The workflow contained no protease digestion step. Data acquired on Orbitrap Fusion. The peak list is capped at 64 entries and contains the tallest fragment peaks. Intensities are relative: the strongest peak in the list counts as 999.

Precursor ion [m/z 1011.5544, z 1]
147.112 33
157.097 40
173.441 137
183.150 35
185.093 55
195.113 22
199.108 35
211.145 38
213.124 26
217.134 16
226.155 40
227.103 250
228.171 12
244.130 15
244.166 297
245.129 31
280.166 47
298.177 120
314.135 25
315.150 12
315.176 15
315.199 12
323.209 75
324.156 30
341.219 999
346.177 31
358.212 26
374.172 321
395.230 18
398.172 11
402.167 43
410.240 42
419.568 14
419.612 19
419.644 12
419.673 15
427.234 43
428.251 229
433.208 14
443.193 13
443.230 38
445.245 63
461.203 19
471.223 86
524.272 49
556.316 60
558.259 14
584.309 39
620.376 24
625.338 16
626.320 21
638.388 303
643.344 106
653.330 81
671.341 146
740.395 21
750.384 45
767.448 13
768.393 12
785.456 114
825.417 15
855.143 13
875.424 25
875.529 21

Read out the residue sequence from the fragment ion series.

Precursor m/z 1011.5544 at 1+ works out to 1010.547 Da neutral mass.

The y series is read from the C-terminus and starts from water plus a proton (19.018):
y1 147.112: +128.094 = K
y2 244.166: +97.054 = P
y3 341.219: +97.053 = P
y4 428.251: +87.032 = S
y6 638.388: +210.137 = maybe L/I + P; order not shown
y7 785.456: +147.068 = F
Subtract the last y ion from the whole peptide (MH+): 226.10 = maybe E + P; order not shown

b series, N-terminal residue first, counted from a proton (1.007):
b2 227.103: +226.096 = maybe E + P; order not shown
b3 374.172: +147.069 = F
b4 471.223: +97.051 = P
b5 584.309: +113.086 = L/I
b6 671.341: +87.032 = S
b7 768.393: +97.052 = P
Final b -> MH+ less water: 225.15 = maybe K + P; order not shown

The steps fix <gap 226.096>FPLSPPK, where a mass stands for residues that they leave open. L = Leu or Ile.

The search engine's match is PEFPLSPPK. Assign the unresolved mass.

Gap 226.096 -> PE (226.095)
Total: 1010.544 Da calculated, 1010.547 Da from the precursor.

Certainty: 99%
Assigned peaks: 147.112 y1, 244.166 y2, 341.219 y3, 428.251 y4, 638.388 y6, 785.456 y7, 227.103 b2, 374.172 b3, 471.223 b4, 584.309 b5, 671.341 b6, 768.393 b7, 226.155 y2-H2O, 323.209 y3-H2O, 410.240 y4-H2O, 620.376 y6-H2O, 767.448 y7-H2O, 653.330 b6-H2O, 750.384 b7-H2O, 199.108 a2, 346.177 a3, 443.230 a4, 556.316 a5, 643.344 a6, 740.395 a7, 157.097 SP-CO internal, 183.150 PL-CO internal, 185.093 SP internal, 195.113 PP internal, 211.145 PL internal, 217.134 FP-CO internal, 245.129 FP internal, 280.166 PLS-H2O internal, 298.177 PLS internal, 358.212 FPL internal, 395.230 PLSP internal, 445.245 FPLS internal